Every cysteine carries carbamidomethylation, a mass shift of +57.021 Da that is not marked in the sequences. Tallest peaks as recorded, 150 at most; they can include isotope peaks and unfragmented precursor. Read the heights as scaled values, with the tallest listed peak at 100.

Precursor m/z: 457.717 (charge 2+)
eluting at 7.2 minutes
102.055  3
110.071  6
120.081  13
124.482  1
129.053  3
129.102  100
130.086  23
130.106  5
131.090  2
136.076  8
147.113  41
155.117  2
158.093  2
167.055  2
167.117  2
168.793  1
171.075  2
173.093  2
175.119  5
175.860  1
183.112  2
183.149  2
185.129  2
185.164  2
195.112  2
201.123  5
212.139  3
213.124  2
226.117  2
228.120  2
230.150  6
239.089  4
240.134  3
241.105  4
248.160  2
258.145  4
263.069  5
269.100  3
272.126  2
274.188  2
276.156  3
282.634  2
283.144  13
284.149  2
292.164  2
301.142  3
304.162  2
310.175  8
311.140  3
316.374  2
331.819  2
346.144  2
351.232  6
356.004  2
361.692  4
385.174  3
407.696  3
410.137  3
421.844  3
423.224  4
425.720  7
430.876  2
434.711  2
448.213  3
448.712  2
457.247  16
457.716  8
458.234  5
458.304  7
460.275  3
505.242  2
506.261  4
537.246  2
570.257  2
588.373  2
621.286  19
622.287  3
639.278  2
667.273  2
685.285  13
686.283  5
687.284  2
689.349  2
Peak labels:
imm. E	102.06
imm. F	120.08
y(1)-H2O+	129.10
y(1)-NH3+	130.09
y(1)-H2O+ isotope	130.11
y(1)-NH3+ isotope	131.09
y(1)+	147.11
b(2)-H2O+	212.14
b(2)-NH3+	213.12
b(2)+	230.15
y(2)-H2O+	258.15
y(2)+	276.16
b(5)-H2O++	311.14
DM[Oxidation]F internal	410.14
y(3)+	423.22
p-CH4SO++	425.72
p++	457.72
y(4)-CH4SO+	506.26
y(4)+	570.26
y(5)-CH4SO+	621.29
y(5)-CH4SO+ isotope	622.29
b(5)+	639.28
y(5)-H2O+	667.27
y(5)+	685.29
y(5)+ isotope	686.28
y(5)+ 2nd isotope	687.28
Proposed sequence: TKDM[Oxidation]FEK 0.99
Modified residues: oxidation on M4 | Calculated mass: 913.4215 Da | Matched intensity: 60% | Backbone bonds with an ion: 5 of 6 | Neutral mass: 913.419 Da | Residues whose order the peaks leave open: T1-K2

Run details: Sample: Salmo salar. The sample: material: blood serum. The proteins had been digested by trypsin. Instrument: Q Exactive; fragmentation: HCD.